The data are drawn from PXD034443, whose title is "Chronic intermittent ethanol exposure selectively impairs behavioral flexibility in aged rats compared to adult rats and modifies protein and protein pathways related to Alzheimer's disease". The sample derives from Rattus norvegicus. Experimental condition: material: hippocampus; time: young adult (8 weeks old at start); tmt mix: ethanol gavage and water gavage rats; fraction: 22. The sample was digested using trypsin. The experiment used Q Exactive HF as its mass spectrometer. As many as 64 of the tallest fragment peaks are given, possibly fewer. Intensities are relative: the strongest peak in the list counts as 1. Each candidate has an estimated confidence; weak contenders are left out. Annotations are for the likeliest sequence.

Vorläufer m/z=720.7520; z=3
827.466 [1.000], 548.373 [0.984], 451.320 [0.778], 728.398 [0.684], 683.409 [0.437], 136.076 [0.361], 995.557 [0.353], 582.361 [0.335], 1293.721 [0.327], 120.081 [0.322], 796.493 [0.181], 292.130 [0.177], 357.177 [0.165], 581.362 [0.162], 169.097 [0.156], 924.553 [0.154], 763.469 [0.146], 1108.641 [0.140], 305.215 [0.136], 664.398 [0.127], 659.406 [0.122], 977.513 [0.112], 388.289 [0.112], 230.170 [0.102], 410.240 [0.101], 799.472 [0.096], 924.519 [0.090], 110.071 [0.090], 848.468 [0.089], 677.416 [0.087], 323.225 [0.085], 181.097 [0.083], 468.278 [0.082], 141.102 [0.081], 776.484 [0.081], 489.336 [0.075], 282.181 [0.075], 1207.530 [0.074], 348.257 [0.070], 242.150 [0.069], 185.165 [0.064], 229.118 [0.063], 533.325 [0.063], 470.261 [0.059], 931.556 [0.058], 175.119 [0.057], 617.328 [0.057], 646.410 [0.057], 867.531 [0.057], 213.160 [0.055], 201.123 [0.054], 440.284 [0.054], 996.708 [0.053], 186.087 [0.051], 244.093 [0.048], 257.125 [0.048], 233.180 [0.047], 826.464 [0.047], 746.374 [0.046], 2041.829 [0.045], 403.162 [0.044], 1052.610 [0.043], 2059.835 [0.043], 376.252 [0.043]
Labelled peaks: 136.076 -> imm Y, 141.102 -> int PA-28, 169.097 -> int PA, 186.087 -> int QG, 242.150 -> int LQ, 257.125 -> int QGA, 282.181 -> int PAL, 305.215 -> intact tag, 410.240 -> int PALQ, 440.284 -> a1, 451.320 -> y1, 468.278 -> b1, 581.362 -> b2, 582.361 -> y2, 664.398 -> b3-64, 683.409 -> y3, 728.398 -> b3, 763.469 -> b4-64, 796.493 -> y4, 799.472 -> a4, 827.466 -> b4, 867.531 -> y5, 924.519 -> b5, 924.553 -> y6, 931.556 -> b6-64, 995.557 -> b6, 1052.610 -> y7, 1108.641 -> b7, 1293.721 -> b9
Shortlist:
1) (tmtpro)-YLM(ox)VPALQGALTMK(tmtpro), probability 0.99
Intensity explained: 63%; Protein match: Immunoglobulin-binding protein 1 (Igbp1, O08836); Organism: Rattus norvegicus; Precursor neutral mass: 2159.234 Da; Order not fixed by the main ion series: none